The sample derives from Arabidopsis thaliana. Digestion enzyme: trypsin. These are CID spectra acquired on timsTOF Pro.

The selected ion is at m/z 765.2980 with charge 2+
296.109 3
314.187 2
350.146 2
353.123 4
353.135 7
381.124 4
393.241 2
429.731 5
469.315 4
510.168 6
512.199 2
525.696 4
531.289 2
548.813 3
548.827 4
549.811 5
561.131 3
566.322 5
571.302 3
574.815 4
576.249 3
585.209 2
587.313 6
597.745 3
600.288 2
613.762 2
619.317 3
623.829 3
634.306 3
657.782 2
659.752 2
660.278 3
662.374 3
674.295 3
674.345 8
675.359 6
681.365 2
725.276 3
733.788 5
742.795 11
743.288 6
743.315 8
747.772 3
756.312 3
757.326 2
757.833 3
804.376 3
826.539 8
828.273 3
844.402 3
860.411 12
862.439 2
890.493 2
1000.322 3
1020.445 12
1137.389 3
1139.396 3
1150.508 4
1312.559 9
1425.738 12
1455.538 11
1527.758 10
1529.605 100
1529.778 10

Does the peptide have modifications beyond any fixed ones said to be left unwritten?
Yes. The peptide carries the following: carbamidomethylation on the N-terminus, carbamidomethylation on C1 and carbamidomethylation on C4.

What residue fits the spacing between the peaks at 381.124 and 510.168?
The peaks are 129.044 apart, matching glutamate (E) with residue mass 129.043.

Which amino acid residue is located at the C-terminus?
R, that is, arginine.

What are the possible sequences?
#1 (+57.02)-C(+57.02)YEC(+57.02)GESGHFAR [probable, 90%]

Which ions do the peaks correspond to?
353.135: a2+, 381.124: b2+, 510.168: b3+, 587.313: y5+, 674.345: y6+, 756.312: prec-H2O++, 860.411: y8+, 1000.322: b8+, 1020.445: y9+, 1137.389: b9+, 1312.559: y11+, 1529.605: prec+

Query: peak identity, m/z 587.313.
m/z 587.313 is assigned as y5+, that is, the last 5 residues (GHFAR), charge 1+.

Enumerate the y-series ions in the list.
y5, y6, y8, y9 and y11.

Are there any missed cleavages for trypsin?
No site was missed.